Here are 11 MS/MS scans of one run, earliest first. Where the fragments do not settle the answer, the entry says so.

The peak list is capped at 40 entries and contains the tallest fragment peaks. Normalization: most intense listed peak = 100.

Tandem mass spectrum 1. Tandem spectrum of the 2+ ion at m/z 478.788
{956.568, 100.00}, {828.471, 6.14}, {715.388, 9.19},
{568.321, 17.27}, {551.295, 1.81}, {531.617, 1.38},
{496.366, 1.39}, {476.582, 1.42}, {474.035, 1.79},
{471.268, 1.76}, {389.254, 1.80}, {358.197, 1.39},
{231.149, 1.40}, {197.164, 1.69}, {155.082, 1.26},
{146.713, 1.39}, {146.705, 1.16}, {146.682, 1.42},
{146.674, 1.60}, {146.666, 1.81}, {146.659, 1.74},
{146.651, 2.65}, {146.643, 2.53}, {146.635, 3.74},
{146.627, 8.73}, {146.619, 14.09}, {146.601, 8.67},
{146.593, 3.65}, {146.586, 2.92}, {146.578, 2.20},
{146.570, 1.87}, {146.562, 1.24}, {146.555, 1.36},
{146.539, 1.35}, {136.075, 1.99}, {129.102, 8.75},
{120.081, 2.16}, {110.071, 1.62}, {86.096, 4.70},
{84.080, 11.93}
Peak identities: 471.27 [y5], 568.32 [y6], 715.39 [y7], 358.20 [y7^2+], 828.47 [y8], 389.25 [b3], 551.30 [y6-NH3], 956.57 [parent], 84.08 [Imm-K-NH3], 86.10 [Imm-L/I], 120.08 [Imm-F]
Peptide: KLFPGPARA
Estimated probability: 0.95
Modifications: none
Calculated monoisotopic mass: 955.5603 Da
Matched intensity: 65%
Bonds covered: 4 of 8
Measured neutral mass: 955.561 Da

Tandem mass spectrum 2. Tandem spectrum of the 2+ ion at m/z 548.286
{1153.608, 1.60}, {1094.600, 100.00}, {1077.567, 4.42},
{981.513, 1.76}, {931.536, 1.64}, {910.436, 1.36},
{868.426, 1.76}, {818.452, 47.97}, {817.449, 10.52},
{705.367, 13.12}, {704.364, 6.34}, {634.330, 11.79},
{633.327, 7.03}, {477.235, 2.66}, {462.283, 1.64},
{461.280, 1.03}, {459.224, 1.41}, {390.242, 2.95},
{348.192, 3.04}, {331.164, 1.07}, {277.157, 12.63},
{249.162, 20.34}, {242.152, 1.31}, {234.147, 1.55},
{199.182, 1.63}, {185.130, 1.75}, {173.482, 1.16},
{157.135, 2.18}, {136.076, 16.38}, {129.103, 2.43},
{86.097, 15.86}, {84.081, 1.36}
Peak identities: no assignments
Peptide: no reliable match
Measured neutral mass: 1094.557 Da

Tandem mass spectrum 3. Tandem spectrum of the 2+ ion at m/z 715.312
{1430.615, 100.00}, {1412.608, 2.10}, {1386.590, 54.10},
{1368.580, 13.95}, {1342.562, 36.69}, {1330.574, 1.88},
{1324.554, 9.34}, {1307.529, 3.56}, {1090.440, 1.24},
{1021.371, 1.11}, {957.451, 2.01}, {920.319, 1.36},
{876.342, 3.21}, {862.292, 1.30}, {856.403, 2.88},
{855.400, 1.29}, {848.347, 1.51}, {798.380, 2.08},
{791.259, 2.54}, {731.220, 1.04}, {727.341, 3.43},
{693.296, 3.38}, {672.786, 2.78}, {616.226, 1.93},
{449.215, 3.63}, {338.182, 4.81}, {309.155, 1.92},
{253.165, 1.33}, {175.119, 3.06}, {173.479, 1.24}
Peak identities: no assignments
Peptide: not identified
Measured neutral mass: 1428.609 Da

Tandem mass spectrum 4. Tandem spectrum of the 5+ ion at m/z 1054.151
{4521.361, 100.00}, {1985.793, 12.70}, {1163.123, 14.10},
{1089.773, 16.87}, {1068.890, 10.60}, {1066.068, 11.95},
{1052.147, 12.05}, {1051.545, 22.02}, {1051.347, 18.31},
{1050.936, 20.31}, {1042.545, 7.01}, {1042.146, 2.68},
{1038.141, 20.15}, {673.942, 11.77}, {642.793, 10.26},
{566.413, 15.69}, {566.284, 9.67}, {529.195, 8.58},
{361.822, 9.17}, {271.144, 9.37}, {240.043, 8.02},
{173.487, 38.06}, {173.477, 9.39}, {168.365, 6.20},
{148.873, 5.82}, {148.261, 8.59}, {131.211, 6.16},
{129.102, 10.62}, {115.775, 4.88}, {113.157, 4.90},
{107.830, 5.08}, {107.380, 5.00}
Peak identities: no assignments
Peptide: unassigned
Measured neutral mass: 5265.719 Da

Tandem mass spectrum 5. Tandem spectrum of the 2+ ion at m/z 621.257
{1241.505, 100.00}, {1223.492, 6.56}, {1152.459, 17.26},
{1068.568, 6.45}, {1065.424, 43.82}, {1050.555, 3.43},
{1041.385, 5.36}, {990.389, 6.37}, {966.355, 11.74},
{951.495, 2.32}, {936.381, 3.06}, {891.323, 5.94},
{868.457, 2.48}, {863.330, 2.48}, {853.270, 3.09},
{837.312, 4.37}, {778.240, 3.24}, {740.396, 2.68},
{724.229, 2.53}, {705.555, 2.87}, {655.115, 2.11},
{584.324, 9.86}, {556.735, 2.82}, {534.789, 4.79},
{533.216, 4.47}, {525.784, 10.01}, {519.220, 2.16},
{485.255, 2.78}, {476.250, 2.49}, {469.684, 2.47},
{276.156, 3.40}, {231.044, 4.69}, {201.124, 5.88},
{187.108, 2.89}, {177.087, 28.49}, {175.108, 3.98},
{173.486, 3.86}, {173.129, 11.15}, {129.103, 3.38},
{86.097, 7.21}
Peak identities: 177.09 [y2], 276.16 [y3], 837.31 [b8], 966.36 [b9], 1065.42 [b10], 1152.46 [b11], 1241.51 [parent], 86.10 [Imm-L/I]
Peptide: CLDSSSPM[+15.9949]EVSA
Estimated probability: 0.75
Measured neutral mass: 1240.499 Da

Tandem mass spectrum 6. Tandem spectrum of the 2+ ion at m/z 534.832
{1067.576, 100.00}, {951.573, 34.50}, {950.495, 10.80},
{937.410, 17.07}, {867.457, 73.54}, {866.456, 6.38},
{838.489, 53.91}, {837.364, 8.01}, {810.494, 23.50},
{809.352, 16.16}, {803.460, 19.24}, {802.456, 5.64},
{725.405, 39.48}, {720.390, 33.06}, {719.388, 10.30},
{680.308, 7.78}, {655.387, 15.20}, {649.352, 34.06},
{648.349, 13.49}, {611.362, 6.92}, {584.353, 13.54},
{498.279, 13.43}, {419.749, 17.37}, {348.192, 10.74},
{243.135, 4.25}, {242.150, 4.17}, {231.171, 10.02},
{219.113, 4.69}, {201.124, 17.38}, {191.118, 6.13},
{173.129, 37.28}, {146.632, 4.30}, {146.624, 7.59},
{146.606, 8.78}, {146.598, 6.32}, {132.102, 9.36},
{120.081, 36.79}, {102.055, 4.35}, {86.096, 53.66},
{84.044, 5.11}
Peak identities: 231.17 [y2], 498.28 [b4], 611.36 [b5], 725.41 [b6], 838.49 [b7], 419.75 [b7^2+], 951.57 [b8], 810.49 [a7], 86.10 [Imm-L/I]
Peptide: RINNINILV
Estimated probability: 0.85
Runners-up: GINRIGNLLV (0.05)
More than one sequence is compatible with the scan.
Modifications: none
Calculated monoisotopic mass: 1067.6451 Da
Matched intensity: 31%
Bonds covered: 5 of 8
Measured neutral mass: 1067.649 Da
Apparently also in the isolation window: SLFAGGM[+15.9949]LRV, 2+, precursor 533.79. Ions: 201.12 [b2], 348.19 [b3], 648.35 [y6], 680.31 [b7], 719.39 [y7], 866.46 [y8]

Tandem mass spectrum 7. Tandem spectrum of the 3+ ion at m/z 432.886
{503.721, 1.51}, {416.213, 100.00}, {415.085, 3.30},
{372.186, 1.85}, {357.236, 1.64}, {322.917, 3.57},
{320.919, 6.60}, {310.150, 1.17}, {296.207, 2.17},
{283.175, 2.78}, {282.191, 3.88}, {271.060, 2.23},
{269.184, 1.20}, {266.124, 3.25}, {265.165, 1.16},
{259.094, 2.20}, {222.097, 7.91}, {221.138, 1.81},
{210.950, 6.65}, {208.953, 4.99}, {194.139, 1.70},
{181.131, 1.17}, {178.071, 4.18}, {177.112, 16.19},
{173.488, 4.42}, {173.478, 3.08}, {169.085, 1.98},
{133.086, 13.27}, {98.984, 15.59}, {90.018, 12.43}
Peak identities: no assignments
Peptide: no reliable match
Measured neutral mass: 1295.636 Da

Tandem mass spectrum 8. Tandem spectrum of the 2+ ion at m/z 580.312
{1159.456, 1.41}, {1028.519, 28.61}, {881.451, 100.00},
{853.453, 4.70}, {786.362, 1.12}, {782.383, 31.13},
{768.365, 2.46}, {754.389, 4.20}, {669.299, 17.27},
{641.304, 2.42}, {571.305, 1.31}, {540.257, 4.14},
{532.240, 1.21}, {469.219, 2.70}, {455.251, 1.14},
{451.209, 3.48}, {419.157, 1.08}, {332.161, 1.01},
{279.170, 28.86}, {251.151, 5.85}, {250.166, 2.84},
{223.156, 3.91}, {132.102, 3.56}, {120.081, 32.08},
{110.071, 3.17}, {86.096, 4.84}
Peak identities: no assignments
Peptide: not identified
Measured neutral mass: 1158.609 Da

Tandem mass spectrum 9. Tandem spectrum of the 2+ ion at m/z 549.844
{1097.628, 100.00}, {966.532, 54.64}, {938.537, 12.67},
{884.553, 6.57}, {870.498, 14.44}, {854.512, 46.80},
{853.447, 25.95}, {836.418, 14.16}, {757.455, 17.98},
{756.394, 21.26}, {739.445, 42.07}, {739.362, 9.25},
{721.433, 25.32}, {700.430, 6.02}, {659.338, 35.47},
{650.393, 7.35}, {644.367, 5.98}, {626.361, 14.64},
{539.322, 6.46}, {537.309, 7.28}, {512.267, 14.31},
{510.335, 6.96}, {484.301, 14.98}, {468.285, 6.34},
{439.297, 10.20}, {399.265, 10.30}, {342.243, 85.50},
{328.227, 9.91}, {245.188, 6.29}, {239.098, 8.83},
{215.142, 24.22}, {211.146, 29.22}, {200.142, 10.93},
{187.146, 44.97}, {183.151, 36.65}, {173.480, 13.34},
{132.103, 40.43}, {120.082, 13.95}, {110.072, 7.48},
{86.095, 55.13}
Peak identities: 132.10 [y1], 245.19 [y2], 342.24 [y3], 700.43 [y7], 884.55 [y9], 215.14 [b2], 328.23 [b3], 399.27 [b4], 644.37 [b7], 757.46 [b8], 854.51 [b9], 468.29 [b5-H2O], 539.32 [b6-H2O], 626.36 [b7-H2O], 739.45 [b8-H2O], 187.15 [a2], 183.15 [int(IP-CO)], 211.15 [int(IP)]
Peptide: TILASASIPIL
Estimated probability: 0.98
Modifications: none
Calculated monoisotopic mass: 1097.6696 Da
Matched intensity: 48%
Bonds covered: 7 of 10
Measured neutral mass: 1097.673 Da
Apparently also in the isolation window: NLFHFPPLI, 2+, precursor 549.31. Ions: 439.30 [y4], 512.27 [b4], 659.34 [b5], 756.39 [b6], 853.45 [b7], 870.50 [y7], 966.53 [b8]

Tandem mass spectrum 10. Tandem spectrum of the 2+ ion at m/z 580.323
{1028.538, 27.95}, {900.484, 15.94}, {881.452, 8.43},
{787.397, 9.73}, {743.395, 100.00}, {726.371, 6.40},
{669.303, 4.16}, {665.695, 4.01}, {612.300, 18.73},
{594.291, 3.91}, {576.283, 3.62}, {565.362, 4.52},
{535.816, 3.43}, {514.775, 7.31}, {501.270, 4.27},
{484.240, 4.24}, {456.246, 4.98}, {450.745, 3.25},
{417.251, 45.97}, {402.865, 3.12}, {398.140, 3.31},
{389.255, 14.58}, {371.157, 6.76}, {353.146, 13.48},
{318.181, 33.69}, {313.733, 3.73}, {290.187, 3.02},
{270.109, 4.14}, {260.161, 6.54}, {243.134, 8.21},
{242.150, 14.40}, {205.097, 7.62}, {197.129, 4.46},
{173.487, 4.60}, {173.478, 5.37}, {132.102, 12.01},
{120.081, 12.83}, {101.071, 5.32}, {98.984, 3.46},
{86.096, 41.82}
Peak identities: 132.10 [y1], 260.16 [y2], 743.40 [y7], 205.10 [b2], 318.18 [b3], 417.25 [b4], 787.40 [b8], 900.48 [b9], 1028.54 [b10], 242.15 [y2-H2O], 243.13 [y2-NH3], 726.37 [y7-NH3], 290.19 [a3], 389.26 [a4], 197.13 [int(VP)], 270.11 [int(PDG)], 371.16 [int(PDGT)], 484.24 [int(PDGTL)], 612.30 [int(PDGTLQ)], 86.10 [Imm-L/I], 101.07 [Imm-Q], 120.08 [Imm-F]
Peptide: FGIVPDGTLQL
Estimated probability: 0.98
Modifications: none
Calculated monoisotopic mass: 1158.6285 Da
Matched intensity: 82%
Bonds covered: 6 of 10
Measured neutral mass: 1158.631 Da

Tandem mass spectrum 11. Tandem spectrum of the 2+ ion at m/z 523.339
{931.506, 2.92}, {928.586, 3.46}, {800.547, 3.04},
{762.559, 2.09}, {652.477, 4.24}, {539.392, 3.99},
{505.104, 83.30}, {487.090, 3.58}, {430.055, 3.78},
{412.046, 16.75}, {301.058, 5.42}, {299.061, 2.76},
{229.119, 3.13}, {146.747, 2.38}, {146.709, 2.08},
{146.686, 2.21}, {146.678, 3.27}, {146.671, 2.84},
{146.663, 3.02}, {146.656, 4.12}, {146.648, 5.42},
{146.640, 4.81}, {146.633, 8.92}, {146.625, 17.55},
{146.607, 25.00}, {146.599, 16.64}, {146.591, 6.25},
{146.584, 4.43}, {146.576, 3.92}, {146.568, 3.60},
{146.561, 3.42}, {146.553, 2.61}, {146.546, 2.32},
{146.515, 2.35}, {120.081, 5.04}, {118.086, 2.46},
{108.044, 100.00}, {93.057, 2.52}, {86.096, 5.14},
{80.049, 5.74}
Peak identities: 118.09 [y1], 539.39 [b5], 652.48 [b6], 928.59 [b8], 229.12 [y2-H2O], 86.10 [Imm-L/I], 120.08 [Imm-F]
Peptide: KLLALLFEV
Estimated probability: 0.45
Measured neutral mass: 1044.663 Da

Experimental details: Sample: Homo sapiens. Recorded for this sample: run type: fraction series; strain: SK-N-MC expressing HLA-A*02:01; material: cells; health: Ewing sarcoma; treatment: untreated; extract: HLA class I peptides (bb7.2 immunoprecipitation); fraction: 6. No protease digestion was performed before the peptides were measured. Measurements were performed with Orbitrap Fusion as the instrument.